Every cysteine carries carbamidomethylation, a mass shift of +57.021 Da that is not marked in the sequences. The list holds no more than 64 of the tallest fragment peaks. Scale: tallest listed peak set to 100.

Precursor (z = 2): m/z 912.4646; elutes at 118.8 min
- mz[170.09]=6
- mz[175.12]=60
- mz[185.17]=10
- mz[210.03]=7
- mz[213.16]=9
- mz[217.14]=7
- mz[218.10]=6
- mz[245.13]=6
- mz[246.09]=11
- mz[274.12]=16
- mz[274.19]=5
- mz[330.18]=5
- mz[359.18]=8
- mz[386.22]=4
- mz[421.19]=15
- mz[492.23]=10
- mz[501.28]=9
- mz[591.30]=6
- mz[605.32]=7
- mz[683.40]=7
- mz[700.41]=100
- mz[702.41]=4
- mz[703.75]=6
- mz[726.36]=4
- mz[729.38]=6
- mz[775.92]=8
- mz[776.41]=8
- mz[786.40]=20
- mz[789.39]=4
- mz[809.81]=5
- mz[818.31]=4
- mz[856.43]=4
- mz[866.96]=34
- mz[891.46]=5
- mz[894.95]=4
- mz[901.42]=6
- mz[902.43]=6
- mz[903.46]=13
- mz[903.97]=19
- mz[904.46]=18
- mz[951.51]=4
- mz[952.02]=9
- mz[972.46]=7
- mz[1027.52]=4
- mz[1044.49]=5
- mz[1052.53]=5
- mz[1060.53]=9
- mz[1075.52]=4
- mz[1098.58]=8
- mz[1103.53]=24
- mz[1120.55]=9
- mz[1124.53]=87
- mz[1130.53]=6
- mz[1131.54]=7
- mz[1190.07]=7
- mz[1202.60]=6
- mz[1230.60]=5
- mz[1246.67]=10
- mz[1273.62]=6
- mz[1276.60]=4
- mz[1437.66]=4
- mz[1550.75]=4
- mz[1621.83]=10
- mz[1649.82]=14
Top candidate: ICFLAVPWDQGQIVR, carrying a sodium ion in place of a proton (+21.982 Da) at an undetermined site 90%
Peak identities: y1 at 175.12 | int IV-CO at 185.17 | int IV at 213.16 | b2 at 274.12 | y2 at 274.19 | b3 at 421.19 | int CFLA at 492.23 | b5 at 605.32 | y6 at 700.41 | y13^2 at 775.92 | y13^2 13C at 776.41 | precursor-H2O^2 at 903.46 | precursor-NH3^2 at 903.97 | y9-NH3 at 1103.53 | y9 at 1120.55 | b9 at 1124.53 | y10-NH3 at 1202.60 | b12 at 1437.66 | b13 at 1550.75 | a14 at 1621.83 | b14 at 1649.82

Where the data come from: The digesting enzyme was trypsin. The instrument was Q Exactive.